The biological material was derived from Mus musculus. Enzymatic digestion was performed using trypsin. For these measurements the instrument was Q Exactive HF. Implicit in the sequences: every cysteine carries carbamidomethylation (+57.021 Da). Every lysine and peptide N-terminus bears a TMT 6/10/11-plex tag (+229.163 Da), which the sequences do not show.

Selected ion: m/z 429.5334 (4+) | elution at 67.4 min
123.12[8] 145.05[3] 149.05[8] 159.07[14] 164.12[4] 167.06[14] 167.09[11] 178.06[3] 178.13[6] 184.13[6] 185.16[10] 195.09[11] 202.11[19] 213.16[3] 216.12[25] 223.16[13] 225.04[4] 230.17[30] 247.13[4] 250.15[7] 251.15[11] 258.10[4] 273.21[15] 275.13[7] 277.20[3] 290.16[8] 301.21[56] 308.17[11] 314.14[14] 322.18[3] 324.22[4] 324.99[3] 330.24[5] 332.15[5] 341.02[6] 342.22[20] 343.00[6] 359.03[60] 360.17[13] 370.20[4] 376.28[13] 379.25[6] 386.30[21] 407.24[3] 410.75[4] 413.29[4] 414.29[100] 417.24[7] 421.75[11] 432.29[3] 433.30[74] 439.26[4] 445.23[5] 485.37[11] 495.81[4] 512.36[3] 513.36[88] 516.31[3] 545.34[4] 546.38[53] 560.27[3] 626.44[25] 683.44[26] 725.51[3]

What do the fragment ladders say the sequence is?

The precursor ion (m/z 429.5334, charge 4+) has a neutral mass of 1714.104 Da.

Take water plus a proton (19.018) as the start and read the y series from the C-terminus:
y1 376.28: +357.26 = K(+229.16)
y2 433.30: +57.02 = G
y3 546.38: +113.08 = L/I
y4 683.44: +137.06 = H
The whole peptide (MH+) lies 1031.67 above the last y ion, matching an unassigned stretch

We read the b series from the N-terminus, starting from a proton (1.007):
b1 301.21: +300.20 = A with the terminal +229.16
b2 414.29: +113.08 = L/I
b3 513.36: +99.07 = V
b4 626.44: +113.08 = L/I
b5 725.51: +99.07 = V

b 725.51 plus y 683.44 differs from the neutral mass plus two protons by 307.17 = an unassigned stretch

From these steps alone: ALVLV<gap 307.17>HLGK. L stands for leucine or isoleucine, which have the same mass.

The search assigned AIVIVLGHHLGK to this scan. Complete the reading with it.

307.17 Da is LGH, whose residues add up to 307.164.
Its calculated mass is 1714.102 Da, and the precursor gives 1714.104.

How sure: firm
Ion assignments: 167.09: GH-CO internal, 185.16: IV-CO internal, 195.09: GH internal, 213.16: IV internal, 223.16: HL-CO internal, 230.17: intact tag, 247.13: HH-CO internal, 251.15: HL internal, 273.21: a1, 275.13: HH internal, 301.21: b1, 308.17: LGH internal, 332.15: GHH internal, 342.22: y4^2, 376.28: y1, 386.30: a2, 407.24: VLGH internal, 410.75: y5^2, 414.29: b2, 433.30: y2, 439.26: y6^2, 445.23: LGHH internal, 485.37: a3, 495.81: y7^2, 513.36: b3, 545.34: y8^2, 546.38: y3, 626.44: b4, 683.44: y4, 725.51: b5